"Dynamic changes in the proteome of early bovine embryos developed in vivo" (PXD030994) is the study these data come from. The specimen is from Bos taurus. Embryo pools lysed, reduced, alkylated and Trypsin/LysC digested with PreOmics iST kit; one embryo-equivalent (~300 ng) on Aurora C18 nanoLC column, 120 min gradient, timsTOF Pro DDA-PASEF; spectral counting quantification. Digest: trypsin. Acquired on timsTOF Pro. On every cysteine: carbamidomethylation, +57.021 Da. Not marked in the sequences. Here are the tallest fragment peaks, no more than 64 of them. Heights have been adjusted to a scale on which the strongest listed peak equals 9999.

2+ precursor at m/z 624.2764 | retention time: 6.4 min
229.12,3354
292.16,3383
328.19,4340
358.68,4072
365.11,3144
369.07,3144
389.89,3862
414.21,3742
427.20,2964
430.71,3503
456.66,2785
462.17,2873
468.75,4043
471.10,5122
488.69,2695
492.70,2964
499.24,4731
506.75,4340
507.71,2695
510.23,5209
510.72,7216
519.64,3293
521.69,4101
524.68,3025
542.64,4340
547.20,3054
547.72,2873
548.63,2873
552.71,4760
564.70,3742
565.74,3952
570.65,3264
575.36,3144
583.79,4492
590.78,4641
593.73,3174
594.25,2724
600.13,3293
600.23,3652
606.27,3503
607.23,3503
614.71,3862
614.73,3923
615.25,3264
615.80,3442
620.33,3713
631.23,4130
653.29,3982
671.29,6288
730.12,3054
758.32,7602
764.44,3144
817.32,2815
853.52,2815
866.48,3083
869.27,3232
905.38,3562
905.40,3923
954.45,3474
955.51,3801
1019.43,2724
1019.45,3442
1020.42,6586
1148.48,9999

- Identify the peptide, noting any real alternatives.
  1) VENFSEEHEK - almost certain

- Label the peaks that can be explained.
  1148.48: y9+; 758.32: y6+; 671.29: y5+; 510.23: y8++; 653.29: y5-H2O+; 565.74: y9-H2O++; 905.40: y7+; 1019.45: y8+; 229.12: b2+

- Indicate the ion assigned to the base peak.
  The signal at m/z 1148.48 corresponds to y9+, namely the last 9 residues (ENFSEEHEK), charge 1+.

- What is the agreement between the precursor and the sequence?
  m/z (calc) = 624.2806; error = -6.7 ppm.